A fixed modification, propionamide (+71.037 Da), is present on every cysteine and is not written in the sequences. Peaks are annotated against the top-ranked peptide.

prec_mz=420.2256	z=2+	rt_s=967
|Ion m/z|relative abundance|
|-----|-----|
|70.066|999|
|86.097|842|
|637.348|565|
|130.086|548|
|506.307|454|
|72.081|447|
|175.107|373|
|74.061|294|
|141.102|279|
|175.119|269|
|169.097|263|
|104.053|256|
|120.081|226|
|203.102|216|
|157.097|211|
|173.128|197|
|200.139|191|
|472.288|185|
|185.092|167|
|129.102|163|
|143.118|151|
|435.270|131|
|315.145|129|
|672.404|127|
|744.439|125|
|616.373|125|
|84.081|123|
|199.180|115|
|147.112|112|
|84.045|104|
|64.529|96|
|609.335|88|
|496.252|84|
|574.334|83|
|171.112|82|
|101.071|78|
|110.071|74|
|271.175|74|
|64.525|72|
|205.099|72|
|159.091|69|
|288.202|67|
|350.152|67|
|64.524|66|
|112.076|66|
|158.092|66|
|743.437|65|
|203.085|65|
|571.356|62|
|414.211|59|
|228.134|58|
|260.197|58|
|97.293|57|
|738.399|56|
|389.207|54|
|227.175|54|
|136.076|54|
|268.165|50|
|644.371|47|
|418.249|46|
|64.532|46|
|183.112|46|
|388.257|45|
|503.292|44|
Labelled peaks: y1 +R (175.119); y2 +L (288.202); y3 +F (435.270); y4 +A (506.307); y5 +M (637.348); y6 +T (738.399); b2 +TT (203.102); y1-NH3 (158.092); y2-NH3 (271.175); y3-NH3 (418.249); b2-H2O (185.092); a1 (74.061); a2 (175.107); internal MAF (350.152); L/I immonium (86.097); M immonium (104.053); F immonium (120.081)
Peptide matches:
- TTMAFLR | 99%
Elemental formula: C37H62N10O10S; Calculated monoisotopic mass: 838.4371 Da; Matched intensity: 39%; Backbone bonds with an ion: 6 of 6; Source protein: Integrin alpha-IIb (ITGA2B, P08514); Location: 578-584; Taxon: Homo sapiens; Specificity: one end was not made by the enzyme; Order taken from the database: none

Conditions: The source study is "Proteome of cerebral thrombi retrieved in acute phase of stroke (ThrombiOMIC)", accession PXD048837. The analysed material came from Homo sapiens. Conditions of this sample: material: cerebral thrombus; clinical group: acute ischemic stroke with large vessel occlusion; treatment: mechanical thrombectomy; extract: gel portion 130-40 kDa, in-gel tryptic digest. Digestion protease: trypsin. Run on Q Exactive, fragmented with HCD.